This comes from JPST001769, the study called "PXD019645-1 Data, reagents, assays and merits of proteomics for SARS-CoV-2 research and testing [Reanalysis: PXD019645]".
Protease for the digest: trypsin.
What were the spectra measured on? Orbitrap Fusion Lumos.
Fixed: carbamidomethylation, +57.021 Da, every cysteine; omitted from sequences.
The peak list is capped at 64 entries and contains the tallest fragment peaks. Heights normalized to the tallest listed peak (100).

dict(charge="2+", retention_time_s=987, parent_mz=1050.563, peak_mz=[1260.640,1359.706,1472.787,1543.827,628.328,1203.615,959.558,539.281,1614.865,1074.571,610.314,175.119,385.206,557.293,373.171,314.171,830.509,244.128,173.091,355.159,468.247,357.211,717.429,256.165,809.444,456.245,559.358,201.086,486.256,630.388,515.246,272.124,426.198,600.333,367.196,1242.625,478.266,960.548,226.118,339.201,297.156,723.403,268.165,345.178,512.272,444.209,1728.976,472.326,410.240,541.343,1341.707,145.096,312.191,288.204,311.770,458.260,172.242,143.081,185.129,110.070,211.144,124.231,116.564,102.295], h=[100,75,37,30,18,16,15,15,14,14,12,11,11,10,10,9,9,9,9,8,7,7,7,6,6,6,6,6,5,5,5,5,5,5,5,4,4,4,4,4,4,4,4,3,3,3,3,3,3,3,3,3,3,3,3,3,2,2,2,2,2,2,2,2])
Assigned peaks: 175.119 is y1, 288.204 is y2, 472.326 is y4, 559.358 is y5, 630.388 is y6, 717.429 is y7, 830.509 is y8, 959.558 is y9, 1074.571 is y10, 1203.615 is y11, 1260.640 is y12, 1359.706 is y13, 1472.787 is y14, 1543.827 is y15, 1614.865 is y16, 173.091 is b2, 244.128 is b3, 373.171 is b4, 486.256 is b5, 557.293 is b6, 628.328 is b7, 541.343 is y5-H2O, 1242.625 is y12-H2O, 1341.707 is y13-H2O, 226.118 is b3-H2O, 355.159 is b4-H2O, 468.247 is b5-H2O, 539.281 is b6-H2O, 610.314 is b7-H2O, 723.403 is b8-H2O, 145.096 is a2, 345.178 is a4, 458.260 is a5, 600.333 is a7, 143.081 is internal AA, 185.129 is internal LA, 201.086 is internal AE, 256.165 is internal LAA, 272.124 is internal AAE, 314.171 is internal AEL, 385.206 is internal AAEL
Likeliest peptide: TAAELAAIVGEDELSASLALR
Confidence: almost certain
Modifications: none
Molecular formula: C90H154N24O33
Monoisotopic mass: 2099.1110 Da
Share of listed intensity explained: 86%
Precursor neutral mass: 2099.111 Da
Residues the ladder does not order: T1-A2, L18-A19